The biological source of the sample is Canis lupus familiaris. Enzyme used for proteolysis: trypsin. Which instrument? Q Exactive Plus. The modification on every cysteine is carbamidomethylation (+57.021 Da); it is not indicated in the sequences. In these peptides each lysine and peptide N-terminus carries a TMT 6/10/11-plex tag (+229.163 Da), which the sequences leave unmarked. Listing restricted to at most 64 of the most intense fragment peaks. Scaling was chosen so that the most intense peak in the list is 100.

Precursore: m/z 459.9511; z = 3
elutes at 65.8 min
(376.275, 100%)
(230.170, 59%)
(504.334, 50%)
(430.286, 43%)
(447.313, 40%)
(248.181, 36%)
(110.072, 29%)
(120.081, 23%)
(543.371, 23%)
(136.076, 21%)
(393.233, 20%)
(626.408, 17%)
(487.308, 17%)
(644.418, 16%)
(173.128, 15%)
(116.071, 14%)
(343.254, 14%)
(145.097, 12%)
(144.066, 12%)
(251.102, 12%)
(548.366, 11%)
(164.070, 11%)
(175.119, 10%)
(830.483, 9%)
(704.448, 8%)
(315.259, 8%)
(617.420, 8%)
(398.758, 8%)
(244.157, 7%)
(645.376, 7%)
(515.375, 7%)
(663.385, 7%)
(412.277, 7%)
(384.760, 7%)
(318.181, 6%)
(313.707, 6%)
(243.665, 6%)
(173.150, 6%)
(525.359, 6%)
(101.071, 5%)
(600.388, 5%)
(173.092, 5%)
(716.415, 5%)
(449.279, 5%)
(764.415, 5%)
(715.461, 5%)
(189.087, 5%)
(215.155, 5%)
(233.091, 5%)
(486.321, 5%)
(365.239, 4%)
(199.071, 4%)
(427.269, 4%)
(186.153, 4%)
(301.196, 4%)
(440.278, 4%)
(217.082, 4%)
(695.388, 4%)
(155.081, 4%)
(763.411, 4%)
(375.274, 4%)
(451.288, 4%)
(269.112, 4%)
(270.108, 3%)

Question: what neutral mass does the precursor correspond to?
1376.831 Da, obtained as 3 × (m/z − 1.00728).

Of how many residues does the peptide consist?
Peptide length = 9 residues.

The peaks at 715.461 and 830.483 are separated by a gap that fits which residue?
Observed difference: 115.022. Matching residue: aspartate (D). Residue mass: 115.027.

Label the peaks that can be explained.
{"376.275": "y(1) +K", "447.313": "y(2) +A", "548.366": "y(3) +T", "663.385": "y(4) +D", "343.254": "b(1) +I", "430.286": "b(2) +S", "543.371": "b(3) +I", "644.418": "b(4) +T", "715.461": "b(5) +A", "830.483": "b(6) +D", "645.376": "y(4)-H2O", "716.415": "y(5)-H2O", "412.277": "b(2)-H2O", "525.359": "b(3)-H2O", "626.408": "b(4)-H2O", "315.259": "a(1)", "515.375": "a(3)", "230.170": "cleaved tag"}

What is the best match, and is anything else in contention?
ISITADTAK
Est. probability: 99%

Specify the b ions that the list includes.
b1, b2, b3, b4, b5 and b6.

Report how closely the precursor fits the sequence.
By calculation the m/z is 459.9500, which means an error of +2.5 ppm.

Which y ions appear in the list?
y1, y2, y3 and y4.